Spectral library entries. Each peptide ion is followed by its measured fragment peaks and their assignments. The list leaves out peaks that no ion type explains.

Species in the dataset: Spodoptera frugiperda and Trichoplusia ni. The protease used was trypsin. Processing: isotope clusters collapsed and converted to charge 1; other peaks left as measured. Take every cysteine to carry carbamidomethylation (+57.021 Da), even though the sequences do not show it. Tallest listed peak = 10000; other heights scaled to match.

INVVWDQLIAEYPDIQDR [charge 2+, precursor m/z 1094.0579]
159.0913=993 = Imm-W
175.1191=5669 = y1
214.1188=844 = internal NV
228.1343=10000 = b2
286.1539=1006 = internal VW
313.1884=1451 = internal NVV
327.2026=8545 = b3
357.1753=1189 = internal DQL
401.1812=640 = y3-NH3
418.2048=1713 = y3
426.2711=1324 = b4
430.1716=1225 = internal WDQ
531.2888=5854 = y4
543.2556=790 = internal WDQL
743.3676=5825 = y6
855.4365=672 = b7
906.4301=5630 = y7
968.5194=833 = b8
1017.4645=934 = y8-H2O
1035.4696=2764 = y8
1106.5114=8574 = y9
1219.5941=6060 = y10
1332.6794=2125 = y11
1443.7028=1421 = y12-NH3
1460.7362=2035 = y12
1575.7635=2729 = y13
1761.8434=3252 = y14
Certainty: near certain, 99%

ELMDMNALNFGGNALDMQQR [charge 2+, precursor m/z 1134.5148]
120.0811=2548 = Imm-F
175.1191=7425 = y1
215.1389=3950 = a2
243.1341=3364 = b2
356.1664=2318 = b3-H2O
471.1910=3802 = b4-H2O
562.2767=9521 = y4
677.3035=4322 = y5
787.3046=2919 = b7-H2O
790.3901=2466 = y6
1032.4878=2395 = y9
1089.5103=10000 = y10
1236.5789=6762 = y11
1350.6217=9192 = y12
1463.7072=5223 = y13
1534.7324=3872 = y14
Certainty: near certain, 99%

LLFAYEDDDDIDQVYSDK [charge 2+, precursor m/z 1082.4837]
120.0811=7329 = Imm-F
129.1026=2203 = y1-H2O
136.0759=6030 = Imm-Y
147.1130=2008 = y1
191.1180=1476 = internal FA-CO
199.1807=7593 = a2
219.1129=2231 = internal FA
227.1756=10000 = b2
244.0930=1076 = internal DQ
261.1598=1667 = internal LF
262.1382=1857 = y2
265.1183=1199 = internal YE-CO
293.1136=1461 = internal YE
332.1968=2578 = internal LFA
349.1713=4292 = y3
374.2437=4675 = b3
382.1771=1776 = internal FAY
512.2355=6885 = y4
611.3041=2593 = y5
722.3384=1517 = y6-NH3
739.3635=2031 = y6
854.3888=2874 = y7
967.4695=1359 = y8
1197.5190=1241 = y10
1312.5522=1263 = y11
1427.5841=1969 = y12
1556.6360=1583 = y13
1719.6802=1154 = y14
Certainty: near certain, 99%

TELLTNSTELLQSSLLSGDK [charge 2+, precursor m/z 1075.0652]
129.1022=912 = y1-H2O
130.0863=453 = y1-NH3
147.1126=964 = y1
199.1801=939 = internal LL-CO
201.1231=431 = internal SL
203.1024=1919 = a2
215.1388=864 = internal LT
216.0977=784 = internal TN
227.1750=1016 = internal LL
231.0972=10000 = b2
243.1326=567 = internal EL
262.1388=653 = y2
310.2113=563 = internal LLT-H2O
319.1605=1360 = y3
326.1705=863 = b3-H2O
328.2221=516 = internal LLT
344.1808=6816 = b3
406.1925=3821 = y4
439.2551=476 = b4-H2O
457.2652=712 = b4
519.2774=2156 = y5
632.3630=962 = y6
719.3927=1670 = y7
742.3667=461 = b7-NH3
759.3887=461 = b7
806.4240=2993 = y8
917.4584=1200 = y9-NH3
934.4816=2236 = y9
1047.5664=2615 = y10
1160.6504=1801 = y11
1289.6909=1173 = y12
1390.7446=1096 = y13
1477.7712=1372 = y14
1591.8131=1083 = y15
1692.8643=1371 = y16
Certainty: near certain, 99%

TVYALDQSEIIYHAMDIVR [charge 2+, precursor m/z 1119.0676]
110.0714=1119 = Imm-H
136.0755=7808 = Imm-Y
173.1283=7051 = a2
175.1188=4539 = y1
201.1231=7993 = b2
207.1124=1740 = internal YA-CO
235.1072=4204 = internal YA
244.0923=996 = internal DQ
364.1859=7383 = b3
387.2710=5791 = y3
417.2129=1896 = b4-H2O
435.2237=4656 = b4
463.2177=2421 = internal YALD
502.2984=1792 = y4
530.2987=1050 = b5-H2O
633.3388=2089 = y5
704.3744=4739 = y6
841.4326=7080 = y7
1004.4968=10000 = y8
1230.6650=4795 = y10
1359.7087=3850 = y11
1446.7391=6987 = y12
1557.7731=2355 = y13-NH3
1574.7985=2922 = y13
1689.8250=6089 = y14
1802.8986=3198 = y15
Certainty: near certain, 99%